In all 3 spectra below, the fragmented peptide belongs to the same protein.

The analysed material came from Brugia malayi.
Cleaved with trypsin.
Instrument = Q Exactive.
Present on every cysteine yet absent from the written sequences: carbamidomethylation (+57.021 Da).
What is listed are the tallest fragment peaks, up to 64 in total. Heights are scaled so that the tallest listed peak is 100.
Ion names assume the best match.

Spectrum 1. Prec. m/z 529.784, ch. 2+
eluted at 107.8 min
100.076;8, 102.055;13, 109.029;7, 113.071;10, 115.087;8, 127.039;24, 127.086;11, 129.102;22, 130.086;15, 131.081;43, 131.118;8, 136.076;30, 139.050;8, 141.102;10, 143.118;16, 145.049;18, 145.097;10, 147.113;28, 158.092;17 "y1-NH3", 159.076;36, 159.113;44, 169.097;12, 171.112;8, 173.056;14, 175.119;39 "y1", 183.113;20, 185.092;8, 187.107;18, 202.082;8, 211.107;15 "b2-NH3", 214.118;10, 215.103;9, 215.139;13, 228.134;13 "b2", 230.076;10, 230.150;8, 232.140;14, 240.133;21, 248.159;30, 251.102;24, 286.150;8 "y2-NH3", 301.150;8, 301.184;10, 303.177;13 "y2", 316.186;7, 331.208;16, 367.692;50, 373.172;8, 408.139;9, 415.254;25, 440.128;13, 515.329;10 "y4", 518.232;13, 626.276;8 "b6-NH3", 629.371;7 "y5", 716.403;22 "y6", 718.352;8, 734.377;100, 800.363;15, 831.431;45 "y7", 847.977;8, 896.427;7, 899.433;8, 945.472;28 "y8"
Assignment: INDSNVLQR
Confidence: firm

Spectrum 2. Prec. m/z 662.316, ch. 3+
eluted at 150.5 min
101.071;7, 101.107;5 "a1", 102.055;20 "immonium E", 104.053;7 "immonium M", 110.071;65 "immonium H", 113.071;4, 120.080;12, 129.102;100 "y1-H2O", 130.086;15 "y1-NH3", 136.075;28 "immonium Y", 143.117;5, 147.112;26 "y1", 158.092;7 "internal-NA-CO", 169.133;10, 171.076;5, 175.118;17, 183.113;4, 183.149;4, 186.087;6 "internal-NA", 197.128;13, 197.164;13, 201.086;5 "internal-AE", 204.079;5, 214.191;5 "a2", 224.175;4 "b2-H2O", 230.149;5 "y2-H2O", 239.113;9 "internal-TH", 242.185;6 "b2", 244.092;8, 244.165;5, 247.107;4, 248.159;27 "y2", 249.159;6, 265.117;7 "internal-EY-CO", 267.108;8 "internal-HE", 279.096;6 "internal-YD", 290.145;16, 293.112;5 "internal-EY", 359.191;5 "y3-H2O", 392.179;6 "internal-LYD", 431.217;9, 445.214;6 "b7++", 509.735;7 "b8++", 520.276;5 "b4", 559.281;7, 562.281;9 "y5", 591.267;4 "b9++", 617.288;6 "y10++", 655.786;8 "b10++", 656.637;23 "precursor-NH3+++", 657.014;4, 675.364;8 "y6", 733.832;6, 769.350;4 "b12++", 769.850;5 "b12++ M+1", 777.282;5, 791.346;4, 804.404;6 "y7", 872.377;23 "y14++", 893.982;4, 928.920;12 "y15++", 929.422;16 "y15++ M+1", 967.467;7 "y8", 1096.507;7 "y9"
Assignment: KLYDMTHEYEINAETK
Confidence: firm

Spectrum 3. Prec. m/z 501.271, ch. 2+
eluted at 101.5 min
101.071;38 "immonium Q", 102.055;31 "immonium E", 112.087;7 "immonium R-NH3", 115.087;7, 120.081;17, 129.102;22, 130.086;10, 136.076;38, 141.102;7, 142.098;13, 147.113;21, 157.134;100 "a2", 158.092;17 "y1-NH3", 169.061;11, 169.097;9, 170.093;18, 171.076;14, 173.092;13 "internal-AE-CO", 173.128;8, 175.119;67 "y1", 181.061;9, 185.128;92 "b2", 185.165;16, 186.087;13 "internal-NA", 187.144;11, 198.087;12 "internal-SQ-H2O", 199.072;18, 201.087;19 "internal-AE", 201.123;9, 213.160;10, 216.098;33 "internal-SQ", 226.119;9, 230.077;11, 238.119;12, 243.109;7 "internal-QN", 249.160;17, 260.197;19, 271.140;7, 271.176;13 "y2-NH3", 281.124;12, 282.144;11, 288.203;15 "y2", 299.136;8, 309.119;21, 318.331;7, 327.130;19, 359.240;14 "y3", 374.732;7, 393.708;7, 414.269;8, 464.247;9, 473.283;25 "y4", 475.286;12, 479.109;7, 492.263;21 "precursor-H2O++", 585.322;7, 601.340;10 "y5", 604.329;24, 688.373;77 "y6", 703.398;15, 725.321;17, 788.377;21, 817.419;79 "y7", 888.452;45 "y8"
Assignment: LAESQNALR
Confidence: firm

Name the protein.
Major antigen, putative (Bma-lfi-1.1, A0A4E9FCT2).